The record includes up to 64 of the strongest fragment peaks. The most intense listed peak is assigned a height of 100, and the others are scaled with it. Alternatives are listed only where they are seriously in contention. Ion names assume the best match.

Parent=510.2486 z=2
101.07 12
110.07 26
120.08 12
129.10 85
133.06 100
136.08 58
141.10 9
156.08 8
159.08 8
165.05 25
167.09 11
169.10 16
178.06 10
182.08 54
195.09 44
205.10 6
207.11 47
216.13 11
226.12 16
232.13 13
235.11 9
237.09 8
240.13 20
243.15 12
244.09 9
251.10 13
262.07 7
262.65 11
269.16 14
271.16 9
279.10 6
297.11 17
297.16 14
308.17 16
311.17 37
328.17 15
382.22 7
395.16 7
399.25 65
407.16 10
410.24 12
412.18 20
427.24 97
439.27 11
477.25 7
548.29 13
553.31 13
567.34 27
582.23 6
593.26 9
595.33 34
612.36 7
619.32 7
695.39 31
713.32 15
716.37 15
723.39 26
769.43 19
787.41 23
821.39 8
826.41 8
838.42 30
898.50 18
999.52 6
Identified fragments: 101.07 is immonium Q; 136.08 is immonium Y; 182.08 is y_1; 262.65 is b_5²⁺; 279.10 is y_2-H2O; 297.11 is y_2; 297.16 is int. PAQ; 328.17 is b_3; 399.25 is a_4; 407.16 is y_3-H2O; 412.18 is int. PAQD; 427.24 is b_4; 567.34 is a_6; 593.26 is y_5; 595.33 is b_6; 695.39 is a_7; 723.39 is b_7; 821.39 is b_8-NH3; 838.42 is b_8
Proposed peptide: RNGVPAQDY
Reliability: almost certain, 99%
Other possibilities: -
Theoretical neutral mass: 1018.4832 Da; Precursor error: -0.5 ppm; Cleavages seen: 6 of 8; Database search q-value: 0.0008; Protein: Protein disulfide-isomerase (pdi-3, G5ED07); Species: Caenorhabditis elegans; Measured neutral mass: 1018.483 Da

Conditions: Sample source (organism): Caenorhabditis elegans. The sample: strain: syp-4::ha(ie29); gfp::cosa-1(meIs8); genotype: HA-tagged SYP-4, GFP-tagged COSA-1; material: meiotic nuclei from germline; time: young adult (48 hours after L1); medium: peptone-enriched nematode growth medium with E. coli OP50; treatment: bait: anti-HA antibody (SYP-4::HA); extract: anti-HA immunoprecipitation, in-gel digestion. Digest: chymotrypsin.